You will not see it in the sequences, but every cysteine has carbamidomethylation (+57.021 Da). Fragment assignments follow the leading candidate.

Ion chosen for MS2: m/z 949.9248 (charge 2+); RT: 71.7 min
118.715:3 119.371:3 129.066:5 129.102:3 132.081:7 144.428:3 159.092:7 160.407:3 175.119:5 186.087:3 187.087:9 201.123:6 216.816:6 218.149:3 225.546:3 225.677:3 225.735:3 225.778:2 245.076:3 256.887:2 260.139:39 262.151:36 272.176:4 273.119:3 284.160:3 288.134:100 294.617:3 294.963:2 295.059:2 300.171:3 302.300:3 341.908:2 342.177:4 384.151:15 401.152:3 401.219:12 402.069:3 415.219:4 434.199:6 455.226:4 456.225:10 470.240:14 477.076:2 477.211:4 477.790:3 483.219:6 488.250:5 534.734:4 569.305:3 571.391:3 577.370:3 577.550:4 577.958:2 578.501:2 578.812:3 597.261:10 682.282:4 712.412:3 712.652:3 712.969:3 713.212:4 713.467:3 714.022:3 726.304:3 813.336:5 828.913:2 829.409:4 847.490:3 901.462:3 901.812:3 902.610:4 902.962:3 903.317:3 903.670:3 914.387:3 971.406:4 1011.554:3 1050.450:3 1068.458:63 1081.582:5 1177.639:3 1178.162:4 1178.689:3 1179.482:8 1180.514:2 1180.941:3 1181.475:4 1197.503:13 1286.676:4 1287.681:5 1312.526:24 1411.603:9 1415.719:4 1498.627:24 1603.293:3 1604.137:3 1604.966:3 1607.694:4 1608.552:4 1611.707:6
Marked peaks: y1 +R = 175.12; y2 +S = 262.15; y4 +GD = 434.20; y5 +Y = 597.26; y6 +E = 726.30; y7 +S = 813.34; y8 +T = 914.39; y9 +G = 971.41; y10 +P = 1068.46; y10(2+) = 534.73; y11 +E = 1197.50; y12 +D = 1312.53; y13 +V = 1411.60; y14 +S = 1498.63; y15 +I = 1611.71; b2 +TW = 288.13; b3 +I = 401.22; b4 +S = 488.25; y10-H2O = 1050.45; y11-H2O = 1179.48; b4-H2O = 470.24; b5-H2O = 569.31; a2 = 260.14; internal IS = 201.12; internal DE = 245.08; internal WI-CO = 272.18; internal WI = 300.17; internal ISVD = 415.22; W immonium = 159.09
First choice: TWISVDEPGTSEYGDSR (0.99)
Modified residues: none | Formula: C81H119N21O32 | Theoretical neutral mass: 1897.8330 Da | Mass error: +1.1 ppm | Measured neutral mass: 1897.835 Da | Order not shown by the fragments: T1-W2, G14-D15

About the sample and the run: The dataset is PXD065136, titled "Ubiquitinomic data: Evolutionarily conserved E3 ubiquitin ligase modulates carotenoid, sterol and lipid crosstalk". The sample derives from Phaffia rhodozyma. Recorded for this sample: strain: CBS 6938; material: cells; time: 12 h culture; extract: K-ε-GG ubiquitin remnant peptide enrichment. Digest: trypsin. Recorded with HCD fragmentation (instrument: Q Exactive HF-X).